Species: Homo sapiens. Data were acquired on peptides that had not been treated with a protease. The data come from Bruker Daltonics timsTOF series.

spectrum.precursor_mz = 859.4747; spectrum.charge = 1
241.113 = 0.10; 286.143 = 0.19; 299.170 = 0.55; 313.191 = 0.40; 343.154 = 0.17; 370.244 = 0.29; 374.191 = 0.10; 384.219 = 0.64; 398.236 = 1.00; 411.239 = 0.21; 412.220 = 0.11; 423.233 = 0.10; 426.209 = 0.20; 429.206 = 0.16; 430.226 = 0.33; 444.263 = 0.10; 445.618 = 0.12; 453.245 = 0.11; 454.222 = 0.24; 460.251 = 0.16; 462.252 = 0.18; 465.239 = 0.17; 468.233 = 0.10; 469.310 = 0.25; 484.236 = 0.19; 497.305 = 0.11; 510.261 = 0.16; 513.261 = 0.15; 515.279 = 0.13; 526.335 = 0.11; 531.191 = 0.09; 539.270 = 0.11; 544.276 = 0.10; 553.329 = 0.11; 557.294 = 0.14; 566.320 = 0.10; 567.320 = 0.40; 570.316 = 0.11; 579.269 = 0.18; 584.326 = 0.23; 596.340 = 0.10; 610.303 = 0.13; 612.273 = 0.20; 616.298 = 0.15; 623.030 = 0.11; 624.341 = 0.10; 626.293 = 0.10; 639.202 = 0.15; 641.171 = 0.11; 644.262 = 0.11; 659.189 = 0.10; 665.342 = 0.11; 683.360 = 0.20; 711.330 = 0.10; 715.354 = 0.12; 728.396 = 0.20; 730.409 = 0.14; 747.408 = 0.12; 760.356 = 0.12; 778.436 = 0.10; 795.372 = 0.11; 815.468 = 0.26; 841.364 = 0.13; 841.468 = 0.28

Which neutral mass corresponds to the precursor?
The neutral mass is 858.467 Da, from (m/z − 1.00728) × 1.

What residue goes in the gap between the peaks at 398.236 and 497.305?
The two peaks differ by 99.069; this matches valine (V), residue mass 99.068.

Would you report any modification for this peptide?
None to report.

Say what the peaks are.
462.25: y5 | 299.17: b3 +IAN | 398.24: b4 +V | 497.31: b5 +V | 584.33: b6 +S | 728.40: b8 +GS | 566.32: b6-H2O | 624.34: b7-NH3 | 370.24: a4 | 469.31: a5 | 841.47: precursor-H2O | 384.22: internal ANVV

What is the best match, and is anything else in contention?
IANVVSGSL, 99%

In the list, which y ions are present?
y5.